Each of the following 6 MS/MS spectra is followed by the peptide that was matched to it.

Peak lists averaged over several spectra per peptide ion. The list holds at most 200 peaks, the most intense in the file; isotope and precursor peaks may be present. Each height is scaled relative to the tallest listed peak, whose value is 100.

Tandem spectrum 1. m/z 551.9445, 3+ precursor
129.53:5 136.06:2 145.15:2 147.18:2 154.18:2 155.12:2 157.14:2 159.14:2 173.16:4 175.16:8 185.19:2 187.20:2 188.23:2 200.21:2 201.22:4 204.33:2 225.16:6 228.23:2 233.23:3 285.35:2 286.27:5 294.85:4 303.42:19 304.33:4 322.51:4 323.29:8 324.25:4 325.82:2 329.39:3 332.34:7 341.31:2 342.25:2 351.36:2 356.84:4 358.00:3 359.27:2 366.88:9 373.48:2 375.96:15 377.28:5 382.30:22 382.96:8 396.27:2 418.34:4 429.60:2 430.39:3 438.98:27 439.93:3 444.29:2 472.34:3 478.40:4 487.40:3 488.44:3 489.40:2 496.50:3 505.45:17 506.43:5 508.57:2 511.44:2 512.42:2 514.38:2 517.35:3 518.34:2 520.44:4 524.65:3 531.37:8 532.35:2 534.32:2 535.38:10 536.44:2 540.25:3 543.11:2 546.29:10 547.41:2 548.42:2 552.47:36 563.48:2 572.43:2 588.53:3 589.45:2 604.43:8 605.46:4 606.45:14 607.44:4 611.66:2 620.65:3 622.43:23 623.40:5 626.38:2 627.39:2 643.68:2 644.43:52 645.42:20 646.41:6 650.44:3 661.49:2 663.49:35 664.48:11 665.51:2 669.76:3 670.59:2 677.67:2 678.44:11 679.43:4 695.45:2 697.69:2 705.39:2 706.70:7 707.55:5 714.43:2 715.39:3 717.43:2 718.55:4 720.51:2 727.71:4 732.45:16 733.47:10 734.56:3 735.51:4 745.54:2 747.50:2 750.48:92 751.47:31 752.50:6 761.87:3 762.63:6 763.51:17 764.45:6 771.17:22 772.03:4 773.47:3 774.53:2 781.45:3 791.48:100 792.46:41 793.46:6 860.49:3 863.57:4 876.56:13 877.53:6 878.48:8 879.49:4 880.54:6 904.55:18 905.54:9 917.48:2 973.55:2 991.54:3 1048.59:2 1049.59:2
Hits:
1. ISDRGDFISGTSDRK (prob. 99%)
Order not fixed by the main ion series: D3-R4, G5-D6, R14-K15
Fragment ions:
- b2, 201.22
- y2, 303.42
- y7-H2O++, 366.88
- y7++, 375.96
- y3, 418.34
- b4, 472.34
- y4, 505.45
- y4 iso1, 506.43
- prec-H2O+++, 546.29
- y5, 606.45
- y5 iso1, 607.44
- b6, 644.43
- y6, 663.49
- y6 iso1, 664.48
- y7-H2O, 732.45
- y7, 750.48
- y7 iso1, 751.47
- y14++, 771.17
- b7, 791.48
- b7 iso1, 792.46
- y8, 863.57
- b8, 904.55
- b8 iso1, 905.54
- b9, 991.54
- b10, 1048.59
- b10 iso1, 1049.59

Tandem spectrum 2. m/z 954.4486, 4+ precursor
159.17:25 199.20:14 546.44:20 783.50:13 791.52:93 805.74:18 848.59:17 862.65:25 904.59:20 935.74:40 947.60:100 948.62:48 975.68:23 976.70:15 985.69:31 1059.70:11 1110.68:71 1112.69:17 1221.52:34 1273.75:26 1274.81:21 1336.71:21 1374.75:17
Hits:
1. KREDFDIAMDDWSLFVQDTQTYYGVNMNALTK (prob. 90%)
Order not fixed by the main ion series: K1-I7, M9-D11, W12-S13, L14-F15, V16-Q20, G24-M27, N28-K32
Fragment ions:
- imm W, 159.17
- y5, 546.44
- y7 or b6, 791.52
- b13++, 805.74
- b7, 904.59
- b15++, 935.74
- y9, 947.60
- y9 iso1, 948.62
- b8, 975.68
- b8 iso1, 976.70
- y10, 1110.68
- b20++ or b10, 1221.52
- y11, 1273.75
- y11 iso1, 1274.81
- b11, 1336.71
- y12, 1374.75

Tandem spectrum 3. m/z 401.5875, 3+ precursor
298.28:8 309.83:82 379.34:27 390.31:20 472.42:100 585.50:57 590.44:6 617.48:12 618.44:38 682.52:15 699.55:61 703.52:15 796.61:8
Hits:
1. IRHPNLLALR (prob. 90%)
Order not fixed by the main ion series: I1-H3, L7-R10
Fragment ions:
- b5++, 309.83
- a3, 379.34
- b3-NH3, 390.31
- y4, 472.42
- y5, 585.50
- a5, 590.44
- b5, 618.44
- y6-NH3, 682.52
- y6, 699.55
- a6, 703.52
- y7, 796.61

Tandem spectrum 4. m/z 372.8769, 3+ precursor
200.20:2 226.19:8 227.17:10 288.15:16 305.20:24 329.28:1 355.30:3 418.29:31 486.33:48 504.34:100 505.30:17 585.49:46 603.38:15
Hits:
1. FRIPVEAER (prob. 90%)
Order not fixed by the main ion series: F1-P4, E6-R9
Fragment ions:
- y4, 504.34
- y4 iso1, 505.30
- y5, 603.38

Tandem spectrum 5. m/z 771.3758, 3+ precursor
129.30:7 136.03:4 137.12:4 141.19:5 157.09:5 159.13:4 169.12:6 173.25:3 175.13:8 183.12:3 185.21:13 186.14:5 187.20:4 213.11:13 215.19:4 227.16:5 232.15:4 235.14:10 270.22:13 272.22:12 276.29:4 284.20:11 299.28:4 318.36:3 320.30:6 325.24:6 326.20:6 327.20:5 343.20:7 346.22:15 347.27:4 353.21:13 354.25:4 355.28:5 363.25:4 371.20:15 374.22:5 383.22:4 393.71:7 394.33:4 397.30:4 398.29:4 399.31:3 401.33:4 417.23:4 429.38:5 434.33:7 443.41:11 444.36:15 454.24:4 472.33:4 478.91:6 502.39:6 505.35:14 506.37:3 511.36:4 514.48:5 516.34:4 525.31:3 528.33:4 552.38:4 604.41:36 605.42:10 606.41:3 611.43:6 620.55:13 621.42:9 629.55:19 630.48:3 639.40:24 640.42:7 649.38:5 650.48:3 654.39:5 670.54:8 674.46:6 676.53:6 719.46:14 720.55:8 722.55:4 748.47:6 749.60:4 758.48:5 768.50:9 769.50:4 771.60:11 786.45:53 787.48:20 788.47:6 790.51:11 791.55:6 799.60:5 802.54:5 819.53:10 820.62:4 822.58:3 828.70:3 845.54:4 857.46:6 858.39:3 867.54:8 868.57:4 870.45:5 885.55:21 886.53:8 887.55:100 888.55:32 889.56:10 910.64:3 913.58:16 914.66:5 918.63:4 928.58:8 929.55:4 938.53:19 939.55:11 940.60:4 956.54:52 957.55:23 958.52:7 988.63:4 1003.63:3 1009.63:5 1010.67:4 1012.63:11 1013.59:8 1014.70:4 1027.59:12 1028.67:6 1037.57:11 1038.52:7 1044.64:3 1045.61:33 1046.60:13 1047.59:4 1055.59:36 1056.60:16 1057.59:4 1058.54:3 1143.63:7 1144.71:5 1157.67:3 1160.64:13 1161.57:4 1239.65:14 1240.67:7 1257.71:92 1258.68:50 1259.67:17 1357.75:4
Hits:
1. HPEFQFVAVPDGTPADVAAMGR (prob. 99%)
Order not fixed by the main ion series: H1-P2, E3-F4
Fragment ions:
- y1, 175.13
- y2, 232.15
- b2, 235.14
- b3-H2O or y3-NH3, 346.22
- y3, 363.25
- y4, 434.33
- b7++, 443.41
- y9++, 444.36
- y5, 505.35
- y5 iso1, 506.37
- b4, 511.36
- y6, 604.41
- y6 iso1, 605.42
- y13-H2O++, 620.55
- y13++, 629.55
- b5, 639.40
- b5 iso1, 640.42
- y7, 719.46
- y7 iso1, 720.55
- b6-H2O, 768.50
- b6, 786.45
- b6 iso1, 787.48
- y8, 790.51
- y8 iso1, 791.55
- b7-H2O, 867.54
- b7, 885.55
- b7 iso1, 886.53
- y9, 887.55
- y9 iso1, 888.55
- a8, 928.58
- b8-H2O, 938.53
- b8, 956.54
- b8 iso1, 957.55
- y10, 988.63
- a9 or y11-H2O, 1027.59
- b9-H2O, 1037.57
- b9-H2O iso1, 1038.52
- y11, 1045.61
- y11 iso1, 1046.60
- b9, 1055.59
- b9 iso1, 1056.60
- y12, 1160.64
- y12 iso1, 1161.57
- y13, 1257.71
- y13 iso1, 1258.68

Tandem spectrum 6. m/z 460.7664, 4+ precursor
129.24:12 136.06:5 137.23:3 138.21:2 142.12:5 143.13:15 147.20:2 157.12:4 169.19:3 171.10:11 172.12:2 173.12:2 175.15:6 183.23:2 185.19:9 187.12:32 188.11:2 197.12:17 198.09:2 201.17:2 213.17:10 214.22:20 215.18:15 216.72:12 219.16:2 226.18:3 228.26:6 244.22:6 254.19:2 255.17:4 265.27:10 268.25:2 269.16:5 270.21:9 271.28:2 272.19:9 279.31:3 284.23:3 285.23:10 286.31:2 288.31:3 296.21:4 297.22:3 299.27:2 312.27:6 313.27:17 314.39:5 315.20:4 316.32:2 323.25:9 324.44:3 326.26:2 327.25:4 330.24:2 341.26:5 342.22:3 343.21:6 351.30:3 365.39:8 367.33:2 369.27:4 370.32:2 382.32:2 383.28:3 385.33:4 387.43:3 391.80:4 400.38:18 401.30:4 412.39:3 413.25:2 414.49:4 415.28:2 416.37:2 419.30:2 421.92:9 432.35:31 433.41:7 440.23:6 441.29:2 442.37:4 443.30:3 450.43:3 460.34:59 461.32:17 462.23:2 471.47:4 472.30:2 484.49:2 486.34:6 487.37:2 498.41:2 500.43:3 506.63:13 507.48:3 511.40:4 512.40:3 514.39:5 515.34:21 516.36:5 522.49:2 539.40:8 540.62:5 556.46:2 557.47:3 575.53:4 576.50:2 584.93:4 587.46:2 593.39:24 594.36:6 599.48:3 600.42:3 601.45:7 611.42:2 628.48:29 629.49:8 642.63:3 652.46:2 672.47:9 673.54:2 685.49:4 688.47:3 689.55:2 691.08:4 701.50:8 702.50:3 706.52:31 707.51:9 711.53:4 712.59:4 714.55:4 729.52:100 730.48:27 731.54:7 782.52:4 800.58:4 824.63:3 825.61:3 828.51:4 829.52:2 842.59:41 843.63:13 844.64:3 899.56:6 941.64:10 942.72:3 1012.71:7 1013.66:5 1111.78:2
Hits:
1. GRVFPN(deam)GVAVITLDRPK (prob. 99%)
Order not fixed by the main ion series: G1-R2, F4-P5, G7-V8
Fragment ions:
- y1-H2O, 129.24
- y1, 147.20
- b2-NH3, 197.12
- b2, 214.22
- y2, 244.22
- a3, 285.23
- b3, 313.27
- y3, 400.38
- y3 iso1, 401.30
- y7++, 421.92
- a4, 432.35
- y4, 515.34
- y4 iso1, 516.36
- b5-H2O, 539.40
- b5, 557.47
- y5, 628.48
- y5 iso1, 629.49
- b6, 672.47
- b6 iso1, 673.54
- y6, 729.52
- y6 iso1, 730.48
- b8, 828.51
- b8 iso1, 829.52
- y7, 842.59
- y7 iso1, 843.63
- b9, 899.56
- y8, 941.64
- y8 iso1, 942.72
- y9, 1012.71
- y9 iso1, 1013.66

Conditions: Taxonomy: Zea mays. Frag. method: HCD. Fragment m/z values are accurate only to about 0.5.